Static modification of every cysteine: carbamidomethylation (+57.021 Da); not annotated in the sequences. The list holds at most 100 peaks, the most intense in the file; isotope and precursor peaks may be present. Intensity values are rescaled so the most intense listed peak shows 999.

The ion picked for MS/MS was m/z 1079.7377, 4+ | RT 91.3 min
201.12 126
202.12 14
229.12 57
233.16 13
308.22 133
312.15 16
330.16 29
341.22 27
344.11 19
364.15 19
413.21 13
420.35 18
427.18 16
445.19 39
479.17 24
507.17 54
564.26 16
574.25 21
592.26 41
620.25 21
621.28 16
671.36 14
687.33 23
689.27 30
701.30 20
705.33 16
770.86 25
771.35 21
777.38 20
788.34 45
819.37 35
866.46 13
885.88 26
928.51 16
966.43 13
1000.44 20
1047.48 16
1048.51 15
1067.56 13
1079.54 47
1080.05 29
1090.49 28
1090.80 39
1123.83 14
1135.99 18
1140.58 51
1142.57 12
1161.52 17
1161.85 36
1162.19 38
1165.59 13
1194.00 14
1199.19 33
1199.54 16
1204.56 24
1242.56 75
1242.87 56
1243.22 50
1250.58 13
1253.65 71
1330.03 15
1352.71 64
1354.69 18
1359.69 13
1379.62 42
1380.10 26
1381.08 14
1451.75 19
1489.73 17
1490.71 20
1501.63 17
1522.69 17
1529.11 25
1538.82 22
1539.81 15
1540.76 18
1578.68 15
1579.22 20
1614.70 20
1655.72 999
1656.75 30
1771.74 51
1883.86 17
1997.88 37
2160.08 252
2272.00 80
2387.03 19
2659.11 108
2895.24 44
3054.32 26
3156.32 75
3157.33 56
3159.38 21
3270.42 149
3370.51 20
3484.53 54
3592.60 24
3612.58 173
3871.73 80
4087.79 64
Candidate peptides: {"DLTDFLENVLTCHVCLDICNIDPSCGFGSWRPSFRD": "fairly high"}
Mods: only the fixed ones
Chemical formula: C186H279N51O60S4
Error: -0.3 ppm
Share of listed intensity explained: 49%
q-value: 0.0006
Protein: Collagen alpha-3(VI) chain (COL6A3, P12111)
Taxon: Homo sapiens
Residues the ladder does not order: D1-L2, N8-V9, T11-C12, H13-V14, C15-D17, I18-C19, S24-W30, R31-D36
Fragment matches: 201.12 a2; 202.12 a2 M+1; 229.12 b2; 312.15 b3-18; 330.16 b3; 364.15 internal TDF; 427.18 b4-18; 445.19 b4; 564.26 a5; 574.25 b5-18; 592.26 b5; 687.33 b6-18; 705.33 b6; 770.86 b13-18^2; 771.35 b13-17^2; 777.38 y6; 819.37 y14-18^2; 885.88 y15^2; 1047.48 b9; 1090.49 y27^3; 1135.99 y19^2; 1142.57 b10-18; 1161.52 y29^3; 1161.85 y29^3 M+1; 1204.56 y30^3; 1379.62 b23^2; 1522.69 b26-18^2; 1578.68 y26^2; 1655.72 y14; 1883.86 y16; 1997.88 y17; 2659.11 y22; 2895.24 y24; 3156.32 y26; 3157.33 y26 M+1; 3871.73 y32; 4087.79 y34

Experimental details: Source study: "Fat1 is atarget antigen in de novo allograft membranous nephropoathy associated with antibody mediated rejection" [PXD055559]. This one is from Homo sapiens. Experimental condition: material: kidney allograft glomeruli (laser-microdissected, FFPE). The proteins had been digested by trypsin. Spectra from Q Exactive.